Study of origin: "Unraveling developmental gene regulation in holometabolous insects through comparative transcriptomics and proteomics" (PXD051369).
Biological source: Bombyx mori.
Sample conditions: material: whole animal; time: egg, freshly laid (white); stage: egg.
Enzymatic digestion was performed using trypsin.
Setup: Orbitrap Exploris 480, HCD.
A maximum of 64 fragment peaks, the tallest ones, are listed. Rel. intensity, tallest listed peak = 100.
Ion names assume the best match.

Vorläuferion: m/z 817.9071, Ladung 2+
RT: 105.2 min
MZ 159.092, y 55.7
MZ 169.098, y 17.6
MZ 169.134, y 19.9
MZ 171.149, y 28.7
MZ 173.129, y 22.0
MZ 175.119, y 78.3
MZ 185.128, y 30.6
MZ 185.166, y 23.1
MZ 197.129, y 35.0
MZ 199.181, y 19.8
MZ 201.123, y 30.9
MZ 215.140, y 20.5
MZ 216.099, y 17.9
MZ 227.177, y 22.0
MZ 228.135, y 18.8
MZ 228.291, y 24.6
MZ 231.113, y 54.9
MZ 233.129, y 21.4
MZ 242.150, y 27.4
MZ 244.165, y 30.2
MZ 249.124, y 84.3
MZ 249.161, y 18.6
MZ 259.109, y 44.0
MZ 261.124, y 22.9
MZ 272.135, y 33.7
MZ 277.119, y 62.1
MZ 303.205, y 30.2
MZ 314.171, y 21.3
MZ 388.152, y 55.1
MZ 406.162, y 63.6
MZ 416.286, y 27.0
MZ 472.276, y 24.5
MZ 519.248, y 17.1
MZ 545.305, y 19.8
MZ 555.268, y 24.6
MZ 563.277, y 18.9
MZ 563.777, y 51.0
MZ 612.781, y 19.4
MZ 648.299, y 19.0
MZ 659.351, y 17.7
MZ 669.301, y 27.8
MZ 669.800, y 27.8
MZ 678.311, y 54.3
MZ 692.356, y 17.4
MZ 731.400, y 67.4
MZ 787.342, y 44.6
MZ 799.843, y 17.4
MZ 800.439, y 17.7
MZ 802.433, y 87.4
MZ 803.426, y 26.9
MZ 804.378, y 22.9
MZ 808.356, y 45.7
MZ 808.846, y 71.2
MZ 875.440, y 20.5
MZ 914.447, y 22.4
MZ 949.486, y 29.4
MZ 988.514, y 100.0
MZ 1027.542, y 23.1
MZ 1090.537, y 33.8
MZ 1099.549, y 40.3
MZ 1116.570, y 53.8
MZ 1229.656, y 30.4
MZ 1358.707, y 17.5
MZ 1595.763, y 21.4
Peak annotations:
ion	m/z
Imm-W	159.09
a(2)	249.12
b(2)-18	259.11
b(2)	277.12
y(3)	303.21
b(3)-18	388.15
b(3)	406.16
y(4)	416.29
b(4)	519.25
y(7)	731.40
y(8)	802.43
y(9)	988.51
y(10)-17	1099.55
y(10)	1116.57
y(11)	1229.66
y(12)	1358.71
Possible peptides:
1. EFEIQWAGEELGVK	secure, 99%
Modifications: none
Error: +0.5 ppm
Bonds covered: 8 of 13
Measured neutral mass: 1633.800 Da
Order not fixed by the main ion series: E1-F2, G8-E10, G12-K14